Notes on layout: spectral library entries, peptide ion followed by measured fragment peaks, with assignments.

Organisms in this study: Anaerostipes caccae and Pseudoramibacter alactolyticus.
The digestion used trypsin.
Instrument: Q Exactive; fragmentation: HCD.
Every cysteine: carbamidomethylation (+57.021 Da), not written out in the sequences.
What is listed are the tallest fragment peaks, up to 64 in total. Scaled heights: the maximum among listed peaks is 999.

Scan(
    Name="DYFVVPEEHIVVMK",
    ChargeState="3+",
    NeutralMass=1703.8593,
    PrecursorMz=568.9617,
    mzs=[251.103, 541.289, 1081.572, 120.081, 219.149, 247.144, 279.098, 136.076, 804.425, 705.355, 129.102, 606.288, 590.822, 855.479, 147.112, 171.149, 278.154, 347.205, 227.102, 460.288, 342.130, 199.107, 493.206, 215.139, 901.508, 426.166, 830.477, 175.119, 578.296, 935.466, 984.522, 243.133, 233.093, 377.222, 356.146, 206.082, 608.313, 903.508, 919.495, 707.371, 188.070, 191.081, 197.128, 727.438, 589.380, 541.368, 1180.632, 130.086, 476.290, 1181.655, 630.397, 430.230, 1195.242, 856.455, 146.060, 596.308, 187.108, 199.144, 229.118, 283.144, 199.180, 518.185, 201.124, 628.328],
    intensities=[999, 673, 427, 365, 336, 307, 253, 234, 224, 202, 154, 139, 131, 102, 101, 92, 91, 87, 87, 84, 83, 80, 76, 73, 73, 71, 69, 65, 63, 63, 62, 60, 60, 58, 58, 55, 50, 48, 46, 46, 46, 44, 43, 43, 42, 42, 41, 39, 37, 37, 34, 33, 33, 32, 31, 31, 31, 30, 30, 29, 29, 28, 28, 28],
    assignment=["a2", "y9++", "y9", "Imm-F", "FV-CO internal", "FV internal", "b2", "Imm-Y", "", "b12-H2O++", "y1-H2O", "b5-H2O", "y10++", "y7", "y1", "VV-CO internal", "y2", "", "PE internal", "", "", "PE-CO internal", "PEEH internal", "", "", "b3", "", "", "", "", "y8", "", "", "y3", "PEE internal", "", "", "", "", "", "", "", "VP internal", "", "y5", "", "y10", "y1-NH3", "y4", "", "", "", "", "", "", "", "", "VV internal", "", "", "", "", "", ""]
)
Confidence in the match: 0.99

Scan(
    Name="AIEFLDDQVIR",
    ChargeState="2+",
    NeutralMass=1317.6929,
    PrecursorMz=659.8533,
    mzs=[157.134, 842.497, 185.129, 1134.579, 745.383, 1005.535, 858.470, 364.117, 235.075, 630.358, 314.171, 515.332, 249.124, 175.119, 154.050, 120.081, 129.102, 462.256, 268.166, 288.202, 449.206, 102.055, 1116.550, 847.381, 143.082, 472.724, 575.336, 381.249, 1084.608, 136.076, 243.134, 461.238, 215.139, 277.118, 300.118, 219.080, 387.271, 147.113, 944.442, 191.085, 136.039, 348.123, 477.198, 549.335, 171.077, 200.038, 101.072, 104.053, 231.114, 169.098, 110.072, 696.386, 955.569, 503.289, 201.124, 840.474, 1085.625, 199.180, 229.118, 218.048, 277.086, 516.329, 413.201, 276.156],
    intensities=[999, 604, 596, 521, 517, 477, 471, 448, 273, 260, 197, 193, 165, 159, 152, 144, 132, 119, 105, 99, 92, 91, 83, 79, 75, 75, 74, 71, 70, 66, 64, 63, 63, 62, 61, 60, 60, 57, 55, 55, 54, 53, 52, 52, 51, 51, 51, 50, 48, 46, 45, 43, 41, 40, 40, 40, 40, 39, 39, 39, 38, 37, 36, 35],
    assignment=["a2", "", "b2", "y9", "y6", "y8", "y7", "", "", "y5", "b3", "y4", "EF-CO internal", "y1", "", "Imm-F", "", "", "", "y2", "", "Imm-E", "", "", "", "", "", "", "", "", "IE internal", "b4", "IE-CO internal", "EF internal", "", "", "y3", "", "", "", "", "", "", "", "", "", "Imm-Q", "", "", "", "", "", "", "IEFL internal", "LD-CO internal", "", "", "", "LD internal", "", "", "", "", ""]
)
Confidence in the match: 0.99

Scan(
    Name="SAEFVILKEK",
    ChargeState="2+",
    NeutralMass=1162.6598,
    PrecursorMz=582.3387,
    mzs=[86.097, 129.102, 84.081, 136.076, 159.077, 120.081, 131.082, 147.113, 104.053, 84.045, 87.056, 288.119, 102.055, 414.232, 233.165, 230.113, 110.072, 876.538, 693.306, 130.086, 517.333, 175.119, 228.135, 750.360, 86.092, 905.442, 630.419, 729.479, 201.123, 199.180, 186.088, 784.063, 748.415, 240.134, 1113.122, 171.076, 141.066, 115.050, 619.311, 129.066, 101.108, 342.893, 176.612, 364.591, 88.052],
    intensities=[999, 434, 370, 316, 314, 291, 224, 197, 189, 154, 152, 147, 145, 143, 136, 135, 125, 125, 117, 117, 116, 110, 109, 106, 101, 99, 95, 93, 90, 84, 75, 72, 71, 69, 69, 68, 67, 67, 66, 65, 62, 59, 58, 56, 51],
    assignment=["Imm-L/I", "y1-H2O", "Imm-K-NH3", "", "b2", "Imm-F", "a2", "y1", "", "Imm-E-H2O", "", "b3", "Imm-E", "", "", "", "", "", "", "y1-NH3", "y4", "", "", "", "", "", "y5", "y6", "", "", "", "", "", "", "", "", "b2-H2O", "", "", "", "Imm-K", "", "", "", ""]
)
Confidence in the match: 0.99

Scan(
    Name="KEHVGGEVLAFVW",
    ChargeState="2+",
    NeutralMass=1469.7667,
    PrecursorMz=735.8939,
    mzs=[120.081, 213.123, 1020.549, 1167.616, 510.778, 188.070, 205.097, 584.311, 304.165, 1266.689, 475.261, 836.425, 129.102, 949.509, 219.149, 418.715, 1032.615, 933.535, 136.076, 638.351, 159.092, 116.071, 570.312, 200.140, 219.113, 834.465, 110.072, 186.088, 1267.669, 911.450, 527.772, 461.254, 1259.716, 921.474, 865.472, 247.144, 147.113, 1054.517, 1139.604, 185.165, 191.118, 146.060, 950.492, 183.113, 244.093, 892.443, 579.283, 215.139, 907.454, 808.410, 1160.642, 213.158, 391.233, 494.273, 738.371, 130.087, 185.129, 1002.532, 445.738, 228.134, 561.806, 763.397, 983.478, 308.197],
    intensities=[999, 982, 804, 759, 619, 595, 550, 415, 368, 272, 266, 256, 230, 194, 194, 155, 152, 146, 140, 139, 133, 127, 124, 103, 102, 102, 98, 88, 88, 86, 85, 83, 80, 79, 76, 73, 73, 72, 70, 70, 70, 65, 64, 62, 60, 60, 59, 59, 58, 58, 57, 56, 54, 53, 52, 51, 51, 51, 51, 50, 49, 48, 48, 47],
    assignment=["Imm-F", "", "b10", "b11", "b10++", "", "y1", "b11++", "y2", "b12", "b9++", "b8", "", "b9", "FV-CO internal", "b8++", "", "", "", "", "Imm-W", "", "", "", "AF internal", "", "Imm-H", "", "", "", "", "", "", "", "", "FV internal", "", "", "", "", "AF-CO internal", "", "", "", "GGE internal", "", "", "", "", "", "", "", "", "b4", "", "", "LA internal", "b10-H2O", "", "", "", "", "", ""]
)
Confidence in the match: 0.99

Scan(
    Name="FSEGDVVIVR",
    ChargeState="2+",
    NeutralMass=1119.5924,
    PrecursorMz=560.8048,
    mzs=[120.081, 86.097, 757.456, 886.500, 973.533, 207.113, 129.102, 585.412, 175.119, 136.076, 101.071, 102.055, 173.129, 235.108, 217.100, 486.340, 84.081, 758.450, 84.045, 655.427, 887.490, 720.419, 387.270, 573.361, 147.113, 155.082, 129.066, 700.432, 110.072, 162.092, 189.088, 302.099, 197.129, 201.124, 663.894, 215.140, 974.525, 187.072, 217.117, 460.278, 217.080, 159.077, 274.187, 244.130, 654.429, 187.144, 199.072, 233.165, 185.165, 346.140, 201.089, 663.396, 597.407, 143.119, 514.778, 868.475, 260.195, 130.086, 171.076, 115.051, 360.717, 782.517, 713.462, 173.091],
    intensities=[999, 453, 350, 288, 248, 213, 180, 164, 158, 141, 141, 135, 129, 129, 98, 93, 92, 88, 82, 76, 75, 72, 71, 71, 67, 67, 64, 62, 58, 57, 54, 53, 52, 51, 49, 46, 46, 45, 44, 41, 40, 37, 37, 37, 37, 35, 35, 34, 34, 34, 34, 33, 33, 33, 32, 32, 31, 30, 29, 29, 28, 28, 28, 27],
    assignment=["Imm-F", "Imm-L/I", "y7", "y8", "y9", "a2", "", "y5", "y1", "", "", "Imm-E", "", "b2", "b2-H2O", "y4", "", "", "Imm-E-H2O", "", "", "", "y3", "", "", "", "", "y6", "", "", "SE-CO internal", "EGD internal", "", "", "", "", "", "EG internal", "", "", "SE internal", "EG-CO internal", "y2", "", "", "", "SE-H2O internal", "", "", "b3-H2O", "", "", "", "", "", "", "", "", "", "", "", "", "", ""]
)
Confidence in the match: 0.99

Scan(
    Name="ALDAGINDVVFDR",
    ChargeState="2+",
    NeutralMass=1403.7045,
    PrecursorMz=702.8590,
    mzs=[120.081, 864.420, 1034.523, 157.133, 1220.568, 185.128, 175.118, 136.075, 300.155, 635.346, 1105.542, 437.211, 102.055, 129.102, 110.071, 977.500, 428.212, 244.093, 750.376, 707.826, 235.105, 166.086, 847.383, 101.072, 775.390, 197.129, 934.795, 592.770, 505.938, 109.940, 536.284, 158.139, 272.159, 143.117, 226.265, 270.184],
    intensities=[999, 824, 762, 712, 644, 606, 595, 536, 504, 478, 434, 413, 356, 352, 330, 321, 271, 255, 250, 210, 210, 203, 197, 190, 183, 176, 173, 162, 159, 153, 152, 150, 150, 148, 146, 139],
    assignment=["Imm-F", "y7", "y9", "a2", "y11", "b2", "y1", "", "b3", "y5", "y10", "y3", "", "", "", "y8", "b5", "DAG internal", "y6", "", "", "", "y7-NH3", "", "", "", "", "", "", "", "y4", "a2 isotope", "a3", "", "", ""]
)
Confidence in the match: 0.99